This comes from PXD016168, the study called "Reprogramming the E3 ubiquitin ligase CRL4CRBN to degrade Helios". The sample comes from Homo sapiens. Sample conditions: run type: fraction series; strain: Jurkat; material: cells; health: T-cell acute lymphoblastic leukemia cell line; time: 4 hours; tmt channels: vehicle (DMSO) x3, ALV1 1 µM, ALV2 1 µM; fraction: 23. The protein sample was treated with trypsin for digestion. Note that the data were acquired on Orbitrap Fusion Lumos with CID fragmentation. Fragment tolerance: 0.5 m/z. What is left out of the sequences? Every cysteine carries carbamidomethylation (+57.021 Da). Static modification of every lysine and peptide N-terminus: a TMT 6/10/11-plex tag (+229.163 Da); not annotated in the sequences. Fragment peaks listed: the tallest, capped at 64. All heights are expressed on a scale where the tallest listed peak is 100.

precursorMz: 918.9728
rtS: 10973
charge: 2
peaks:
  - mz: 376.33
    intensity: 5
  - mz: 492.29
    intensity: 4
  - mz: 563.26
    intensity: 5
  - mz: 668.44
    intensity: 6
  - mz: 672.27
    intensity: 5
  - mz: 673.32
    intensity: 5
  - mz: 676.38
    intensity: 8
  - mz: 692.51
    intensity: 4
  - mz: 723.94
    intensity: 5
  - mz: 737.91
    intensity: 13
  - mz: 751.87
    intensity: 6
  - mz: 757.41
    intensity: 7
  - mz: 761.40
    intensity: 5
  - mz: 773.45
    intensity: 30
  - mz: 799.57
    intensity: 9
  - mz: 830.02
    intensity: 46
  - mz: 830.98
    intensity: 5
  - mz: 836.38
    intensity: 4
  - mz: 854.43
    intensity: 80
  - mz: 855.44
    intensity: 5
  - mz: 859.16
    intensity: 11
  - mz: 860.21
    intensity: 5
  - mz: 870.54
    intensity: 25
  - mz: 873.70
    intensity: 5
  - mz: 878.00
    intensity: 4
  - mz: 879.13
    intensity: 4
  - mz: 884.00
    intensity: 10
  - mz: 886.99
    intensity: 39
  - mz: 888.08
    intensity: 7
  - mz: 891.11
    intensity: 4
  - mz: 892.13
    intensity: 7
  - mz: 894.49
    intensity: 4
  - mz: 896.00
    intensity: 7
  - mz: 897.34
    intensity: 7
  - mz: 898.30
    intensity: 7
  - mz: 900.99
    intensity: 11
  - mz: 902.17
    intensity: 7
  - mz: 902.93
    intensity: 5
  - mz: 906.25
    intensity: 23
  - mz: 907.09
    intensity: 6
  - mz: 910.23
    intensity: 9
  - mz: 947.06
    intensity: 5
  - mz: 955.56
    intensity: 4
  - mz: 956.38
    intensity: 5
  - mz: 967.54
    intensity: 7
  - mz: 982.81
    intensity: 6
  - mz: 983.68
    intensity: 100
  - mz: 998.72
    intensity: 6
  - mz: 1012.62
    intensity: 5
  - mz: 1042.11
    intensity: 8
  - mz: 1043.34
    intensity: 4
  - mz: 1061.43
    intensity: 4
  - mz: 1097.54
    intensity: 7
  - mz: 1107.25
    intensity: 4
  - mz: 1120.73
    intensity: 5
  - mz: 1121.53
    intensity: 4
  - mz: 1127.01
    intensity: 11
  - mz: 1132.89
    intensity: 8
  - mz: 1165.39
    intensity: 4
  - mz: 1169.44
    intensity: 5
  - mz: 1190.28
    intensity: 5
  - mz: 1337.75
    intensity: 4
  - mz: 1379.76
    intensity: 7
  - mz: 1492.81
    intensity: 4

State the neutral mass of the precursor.
The value is 1835.931 Da, the product of (m/z − 1.00728) and 2.

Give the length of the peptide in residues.
Residues: 14.

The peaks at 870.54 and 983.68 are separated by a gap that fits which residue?
A residue mass of 113.08, that of leucine or isoleucine (L/I), matches the observed gap of 113.14.

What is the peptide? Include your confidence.
1. DLPLMALPPCHALC (secure)

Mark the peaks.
{"b4": 668.44, "b11++ or y13-H2O++": 737.91, "y6": 757.41, "b12++": 773.45, "b5": 799.57, "b13++": 830.02, "y7-H2O": 836.38, "y7": 854.43, "y7 iso1": 855.44, "b6": 870.54, "p-H2O++": 910.23, "y8": 967.54, "b7": 983.68, "b10": 1337.75, "y12": 1379.76, "y13": 1492.81}